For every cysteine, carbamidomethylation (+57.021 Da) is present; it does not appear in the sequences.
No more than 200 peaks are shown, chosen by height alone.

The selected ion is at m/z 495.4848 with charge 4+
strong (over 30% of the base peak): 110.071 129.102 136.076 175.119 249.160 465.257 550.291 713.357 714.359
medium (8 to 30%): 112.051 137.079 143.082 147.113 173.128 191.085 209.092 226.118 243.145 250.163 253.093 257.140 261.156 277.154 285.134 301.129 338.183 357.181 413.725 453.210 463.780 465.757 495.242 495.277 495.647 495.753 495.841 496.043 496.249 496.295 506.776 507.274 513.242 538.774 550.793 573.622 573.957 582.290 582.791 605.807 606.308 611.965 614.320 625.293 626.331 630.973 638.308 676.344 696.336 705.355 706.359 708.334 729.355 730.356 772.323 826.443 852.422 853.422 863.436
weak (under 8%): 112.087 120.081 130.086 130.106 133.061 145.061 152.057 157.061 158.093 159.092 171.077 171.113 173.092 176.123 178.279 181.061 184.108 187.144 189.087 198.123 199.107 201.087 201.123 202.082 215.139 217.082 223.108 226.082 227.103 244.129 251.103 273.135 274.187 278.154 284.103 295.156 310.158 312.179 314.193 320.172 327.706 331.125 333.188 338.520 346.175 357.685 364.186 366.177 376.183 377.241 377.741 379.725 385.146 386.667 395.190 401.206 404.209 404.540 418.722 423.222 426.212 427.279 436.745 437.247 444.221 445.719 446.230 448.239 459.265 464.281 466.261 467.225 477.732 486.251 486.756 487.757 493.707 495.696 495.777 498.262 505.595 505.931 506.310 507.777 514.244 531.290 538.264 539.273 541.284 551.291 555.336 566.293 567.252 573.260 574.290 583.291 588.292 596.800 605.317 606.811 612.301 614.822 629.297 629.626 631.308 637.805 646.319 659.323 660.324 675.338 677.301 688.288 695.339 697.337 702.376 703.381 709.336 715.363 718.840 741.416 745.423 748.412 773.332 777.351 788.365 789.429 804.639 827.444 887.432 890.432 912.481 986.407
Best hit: NKSNEDQSM[+15.9949]GNWQIRR
Posterior probability: 90%
Formula: C79H127N29O29S; Monoisotopic mass: 1977.9075 Da; Mass error: +1.3 ppm; Matched intensity: 21%; Bonds covered: 10 of 15; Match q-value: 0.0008; Protein: Prelamin-A/C (Lmna, P48678); Residues: 456-471; Protein's organism: Mus musculus; Neutral mass: 1977.910 Da
Ions assigned:
550.291,y9-CH4SO++
465.257,y7++
175.119,y1
550.793,y9-CH4SO++ isotope
582.290,y9++
506.776,y8-CH4SO++
465.757,y7++ isotope
226.118,b2-NH3
614.320,y10-CH4SO++
507.274,y8-CH4SO++ isotope
582.791,y9++ isotope
243.145,b2
638.308,y10-NH3++ isotope
538.774,y8++
614.822,y10-CH4SO++ isotope
444.221,b4
379.725,y5++
688.288,b6
637.805,y10-NH3++
551.291,y9-CH4SO++ 2nd isotope
583.291,y9++ 2nd isotope
539.273,y8++ isotope
159.092,imm(W)
646.319,y10++
314.193,y2-NH3
555.336,y4-NH3
466.261,y7++ 2nd isotope
573.260,b5
436.745,y6++
741.416,y5-NH3
912.481,y7-NH3
176.123,y1 isotope
158.093,y1-NH3
427.279,y3-NH3
426.212,b4-H2O
437.247,y6++ isotope
507.777,y8-CH4SO++ 2nd isotope
112.087,imm(R-NH3)

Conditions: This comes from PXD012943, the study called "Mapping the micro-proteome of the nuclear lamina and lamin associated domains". Organism: Mus musculus. Digest: trypsin. These are HCD spectra acquired on LTQ Orbitrap.